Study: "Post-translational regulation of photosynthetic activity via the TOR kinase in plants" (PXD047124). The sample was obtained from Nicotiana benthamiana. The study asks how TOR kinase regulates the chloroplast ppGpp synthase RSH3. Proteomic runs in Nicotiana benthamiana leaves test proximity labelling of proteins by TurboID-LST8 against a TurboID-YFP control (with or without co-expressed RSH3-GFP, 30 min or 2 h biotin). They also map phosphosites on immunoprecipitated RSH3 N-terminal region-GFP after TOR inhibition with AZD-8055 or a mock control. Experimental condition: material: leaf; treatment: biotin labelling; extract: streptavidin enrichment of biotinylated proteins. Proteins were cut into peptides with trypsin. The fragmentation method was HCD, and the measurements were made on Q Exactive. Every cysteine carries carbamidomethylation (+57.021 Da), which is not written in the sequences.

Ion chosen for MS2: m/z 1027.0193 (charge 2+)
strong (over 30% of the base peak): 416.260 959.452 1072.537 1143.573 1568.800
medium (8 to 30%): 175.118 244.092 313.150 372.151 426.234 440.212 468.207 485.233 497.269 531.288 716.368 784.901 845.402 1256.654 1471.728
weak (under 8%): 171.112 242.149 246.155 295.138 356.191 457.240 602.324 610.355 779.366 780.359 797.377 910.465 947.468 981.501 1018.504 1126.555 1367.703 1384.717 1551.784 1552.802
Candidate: IGANEPSQLAINENAN[+0.9840]GLAR 0.99
Theoretical neutral mass: 2052.0236 Da; Mass error: +0.2 ppm; Matched intensity: 94%; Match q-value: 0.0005
Assignments: 175.118 (y1), 246.155 (y2), 416.260 (y4), 531.288 (y5), 602.324 (y6), 716.368 (y7), 845.402 (y8), 959.452 (y9), 1072.537 (y10), 1143.573 (y11), 1256.654 (y12), 1384.717 (y13), 1568.800 (y15), 784.901 (y15++), 171.112 (b2), 242.149 (b3), 356.191 (b4), 485.233 (b5), 797.377 (b8), 910.465 (b9), 981.501 (b10), 1126.555 (y11-NH3), 1367.703 (y13-NH3), 1551.784 (y15-NH3), 468.207 (b5-NH3), 779.366 (b8-H2O), 780.359 (b8-NH3), 457.240 (a5), 1018.504 (precursor-NH3++), 244.092 (internal NE), 295.138 (internal PSQ-H2O), 313.150 (internal PSQ), 372.151 (internal GANE), 426.234 (internal PSQL), 497.269 (internal PSQLA), 610.355 (internal PSQLAI)